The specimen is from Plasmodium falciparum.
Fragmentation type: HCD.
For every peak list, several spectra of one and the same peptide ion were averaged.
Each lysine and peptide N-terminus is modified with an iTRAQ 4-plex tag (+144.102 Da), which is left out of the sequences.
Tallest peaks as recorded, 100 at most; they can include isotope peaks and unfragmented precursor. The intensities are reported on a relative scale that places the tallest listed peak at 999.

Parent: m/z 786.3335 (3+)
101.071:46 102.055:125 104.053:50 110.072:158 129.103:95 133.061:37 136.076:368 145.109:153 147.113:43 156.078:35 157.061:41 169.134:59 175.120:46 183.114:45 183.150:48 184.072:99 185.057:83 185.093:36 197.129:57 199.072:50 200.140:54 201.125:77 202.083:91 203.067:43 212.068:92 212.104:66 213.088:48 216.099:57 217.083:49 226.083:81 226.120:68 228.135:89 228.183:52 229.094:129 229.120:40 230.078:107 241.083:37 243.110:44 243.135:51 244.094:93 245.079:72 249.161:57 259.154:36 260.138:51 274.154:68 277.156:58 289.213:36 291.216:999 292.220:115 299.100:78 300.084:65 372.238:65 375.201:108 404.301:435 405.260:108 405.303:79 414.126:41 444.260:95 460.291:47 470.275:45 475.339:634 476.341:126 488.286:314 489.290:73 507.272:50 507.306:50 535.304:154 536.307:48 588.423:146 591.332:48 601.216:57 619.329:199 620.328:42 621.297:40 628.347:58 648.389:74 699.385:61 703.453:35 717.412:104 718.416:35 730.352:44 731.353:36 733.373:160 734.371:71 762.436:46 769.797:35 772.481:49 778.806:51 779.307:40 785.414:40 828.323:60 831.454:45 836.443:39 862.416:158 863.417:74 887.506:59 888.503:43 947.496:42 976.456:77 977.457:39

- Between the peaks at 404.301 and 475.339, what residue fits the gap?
  For a gap of 71.038, the match is alanine (A), with residue mass 71.037.

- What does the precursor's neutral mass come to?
  First m/z − 1.00728, then × 3: 2355.979 Da.

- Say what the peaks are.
  291.216 (y1 +K); 404.301 (y2 +I); 475.339 (y3 +A); 588.423 (y4 +I); 703.453 (y5 +D); 274.154 (b1 +E); 375.201 (b2 +T); 488.286 (b3 +L); 619.329 (b4 +M); 733.373 (b5 +N); 862.416 (b6 +E); 976.456 (b7 +N); 887.506 (y7-H3PO4); 470.275 (b3-H2O); 460.291 (a3); 591.332 (a4); 201.125 (int. DI-CO); 202.083 (int. DN-CO); 216.099 (int. NE-CO); 226.083 (int. NE-H2O); 229.120 (int. DI); 230.078 (int. DN); 244.094 (int. NE); 102.055 (imm(E)); 104.053 (imm(M)); 145.109 (intact tag); 292.220 (y1 isotope); 405.303 (y2 isotope); 476.341 (y3 isotope); 489.290 (b3 isotope); 620.328 (b4 isotope); 734.371 (b5 isotope); 863.417 (b6 isotope); 888.503 (y7-H3PO4 isotope); 977.457 (b7 isotope)

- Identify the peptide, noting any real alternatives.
  * ETLMNENS(ph)DNDS(ph)DIAIK [0.99]

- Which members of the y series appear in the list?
  y1, y2, y3, y4 and y5.

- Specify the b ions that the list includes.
  b1, b2, b3, b4, b5, b6 and b7.

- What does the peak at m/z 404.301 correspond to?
  m/z 404.301 is y2: the last 2 residues (IK), charge 1+.